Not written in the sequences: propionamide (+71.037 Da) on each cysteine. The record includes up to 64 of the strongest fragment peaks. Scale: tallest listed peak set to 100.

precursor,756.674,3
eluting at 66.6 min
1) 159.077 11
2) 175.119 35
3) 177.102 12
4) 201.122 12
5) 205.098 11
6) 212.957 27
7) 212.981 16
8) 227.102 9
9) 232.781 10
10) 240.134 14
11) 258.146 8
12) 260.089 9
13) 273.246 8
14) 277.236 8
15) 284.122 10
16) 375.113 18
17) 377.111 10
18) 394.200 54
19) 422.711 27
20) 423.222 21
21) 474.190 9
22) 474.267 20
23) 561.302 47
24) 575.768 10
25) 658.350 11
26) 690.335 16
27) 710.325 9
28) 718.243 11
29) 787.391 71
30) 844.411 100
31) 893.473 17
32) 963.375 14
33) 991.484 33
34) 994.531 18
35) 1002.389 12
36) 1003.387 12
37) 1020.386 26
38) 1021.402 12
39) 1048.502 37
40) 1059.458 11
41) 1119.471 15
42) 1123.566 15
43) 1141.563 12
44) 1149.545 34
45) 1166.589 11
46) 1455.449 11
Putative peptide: SGDDVNM[Oxidation]DIGVTGFGPESAIDR, probability 99%
Mods: oxidation on M7
Formula: C93H146N26O38S
Intensity explained: 75%
Cleavages seen: 14 of 21
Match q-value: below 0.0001
From protein: Low-density lipoprotein receptor-related protein 2 (LRP2, F1N6H1)
Organism: Bos taurus
Neutral mass: 2267.000 Da
Residues the ladder does not order: S1-D3, N6-I9, A19-D21
Peaks accounted for: 159.08: int(TG), 175.12: y1, 177.10: int(GF-CO), 201.12: int(VT), 205.10: int(GF), 227.10: int(PE), 240.13: int(GVT-H2O), 258.15: int(GVT), 260.09: b3, 284.12: int(GPE), 375.11: b4, 377.11: int(NM[Oxidation]D), 394.20: y7++, 422.71: y8++, 474.19: b5, 474.27: y4, 561.30: y5, 690.34: y6, 718.24: b7-NH3, 787.39: y7, 844.41: y8, 963.38: b9, 991.48: y9, 1002.39: b10-H2O, 1003.39: b10-NH3, 1020.39: b10, 1048.50: y10, 1119.47: b11, 1149.55: y11

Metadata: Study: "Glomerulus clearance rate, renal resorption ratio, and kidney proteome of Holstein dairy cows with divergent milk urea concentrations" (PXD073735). The material is from Bos taurus. Sample details: strain: German Holstein; material: kidney cortex and medulla; medium: total mixed ration, 15% crude protein. The proteins had been digested by trypsin. Instrument used: Q Exactive HF.